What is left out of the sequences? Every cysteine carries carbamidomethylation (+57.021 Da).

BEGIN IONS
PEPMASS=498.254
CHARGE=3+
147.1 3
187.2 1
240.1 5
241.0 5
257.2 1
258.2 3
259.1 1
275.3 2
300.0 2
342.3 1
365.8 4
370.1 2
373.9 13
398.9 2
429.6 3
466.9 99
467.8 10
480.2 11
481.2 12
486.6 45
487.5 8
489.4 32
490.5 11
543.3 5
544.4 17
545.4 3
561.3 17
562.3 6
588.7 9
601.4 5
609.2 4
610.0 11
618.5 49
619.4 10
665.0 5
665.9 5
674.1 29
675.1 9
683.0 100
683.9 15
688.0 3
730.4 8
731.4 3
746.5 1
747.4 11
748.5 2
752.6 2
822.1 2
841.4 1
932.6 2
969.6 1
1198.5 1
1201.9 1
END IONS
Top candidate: KETSDGEKETIQK [99%]
Mods: none | Calculated mass: 1491.7417 Da | Explained intensity: 70% | Bonds covered: 6 of 12 | Source protein: Liprin-beta-1 (PPFIBP1, Q86W92)
Ion assignments:
147.1	y1
240.1	b2-H2O
373.9	y6^2
466.9	y8^2
489.4	y4
490.5	y4 iso1
543.3	b5-H2O
544.4	b10-H2O^2 or b5-NH3
561.3	b5
562.3	b5 iso1
610.0	b11^2
618.5	y5 or y11^2
665.0	b12-H2O^2
674.1	b12^2 or y12-H2O^2
683.0	y12^2
730.4	b7-NH3
731.4	b7-NH3 iso1
746.5	y6
747.4	b7
748.5	b7 iso1
932.6	y8

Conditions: The sample was obtained from Homo sapiens. Recorded for this sample: strain: MCF-7; material: cells; extract: immunoprecipitate, in-gel trypsin digest. The proteins had been digested by trypsin. Expect fragment mass errors of up to 0.5 m/z.